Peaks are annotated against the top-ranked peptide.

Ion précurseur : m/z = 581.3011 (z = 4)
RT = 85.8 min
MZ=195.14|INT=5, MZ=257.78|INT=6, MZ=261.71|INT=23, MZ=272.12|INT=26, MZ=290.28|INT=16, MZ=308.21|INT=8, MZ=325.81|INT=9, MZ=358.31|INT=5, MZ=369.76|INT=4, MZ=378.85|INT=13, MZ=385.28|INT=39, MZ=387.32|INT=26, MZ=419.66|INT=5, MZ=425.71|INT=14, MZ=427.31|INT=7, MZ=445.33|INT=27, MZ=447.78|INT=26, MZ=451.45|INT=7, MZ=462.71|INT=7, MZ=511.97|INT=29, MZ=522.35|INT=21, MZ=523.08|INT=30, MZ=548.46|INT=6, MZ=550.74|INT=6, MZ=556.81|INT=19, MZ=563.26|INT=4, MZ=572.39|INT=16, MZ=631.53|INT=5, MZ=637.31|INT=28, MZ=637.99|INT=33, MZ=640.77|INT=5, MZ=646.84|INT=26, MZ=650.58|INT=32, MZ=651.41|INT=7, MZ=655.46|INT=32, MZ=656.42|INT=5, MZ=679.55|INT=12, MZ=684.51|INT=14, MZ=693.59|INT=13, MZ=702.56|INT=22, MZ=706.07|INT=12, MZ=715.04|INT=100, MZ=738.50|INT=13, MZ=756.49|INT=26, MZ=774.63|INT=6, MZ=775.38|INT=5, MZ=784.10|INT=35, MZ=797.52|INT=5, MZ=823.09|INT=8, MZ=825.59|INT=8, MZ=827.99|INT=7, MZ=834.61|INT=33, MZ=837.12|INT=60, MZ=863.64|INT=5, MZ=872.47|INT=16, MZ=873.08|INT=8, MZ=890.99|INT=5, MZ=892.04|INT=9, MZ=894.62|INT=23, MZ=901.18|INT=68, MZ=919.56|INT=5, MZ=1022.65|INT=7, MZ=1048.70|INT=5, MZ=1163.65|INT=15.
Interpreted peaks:
y4^2+ 261.71
y2 272.12
y5^2+ 290.28
y6^2+ 325.81
b1 358.31
b5^2+ 378.85
y3 385.28
y11^3+ 387.32
y12^3+ 425.71
b2-H2O 427.31
b2 445.33
y8^2+ 447.78
y10^2+ 511.97
y4 522.35
y14^3+ 523.08
y15^3+ 556.81
y12^2+ 637.99
b16^3+ 646.84
y6 or b9^2+ 650.58
b4 655.46
b4 M+1 656.42
b10^2+ 679.55
b17^3+ 684.51
y13-H2O^2+ 693.59
y13^2+ 702.56
b11-H2O^2+ 706.07
b11^2+ 715.04
b5-H2O 738.50
b5 756.49
y14^2+ 784.10
y7 797.52
y15-H2O^2+ 825.59
b13-H2O^2+ 827.99
y15^2+ 834.61
b13^2+ 837.12
b14-H2O^2+ 863.64
b14^2+ 872.47
y16^2+ 890.99
b15-H2O^2+ 892.04
y8 894.62
b15^2+ 901.18
b6 919.56
y10 1022.65
b7 1048.70
b8 1163.65
Best match: [+229.1629]-QSPLTYEDHGAPFAGHLPR
Probability: 99%
Mods: a TMT 6/10/11-plex tag on the N-terminus; Theoretical neutral mass: 2321.1756 Da; Precursor mass error: -0.1 ppm; Explained intensity: 87%; Source protein: Nuclear receptor corepressor 2 (NCOR2, Q9Y618); Species: Homo sapiens; Neutral mass: 2321.175 Da; Residues whose order the peaks leave open: P18-R19

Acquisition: The sample comes from Homo sapiens. The sample: run type: fraction series; strain: Jurkat; material: cells; health: T-cell acute lymphoblastic leukemia cell line; time: 4 hours; tmt channels: vehicle (DMSO) x3, ALV1 1 µM, ALV2 1 µM; fraction: 20. Protease for the digest: trypsin. Measured on Orbitrap Fusion Lumos (CID). Expect fragment mass errors of up to 0.5 m/z.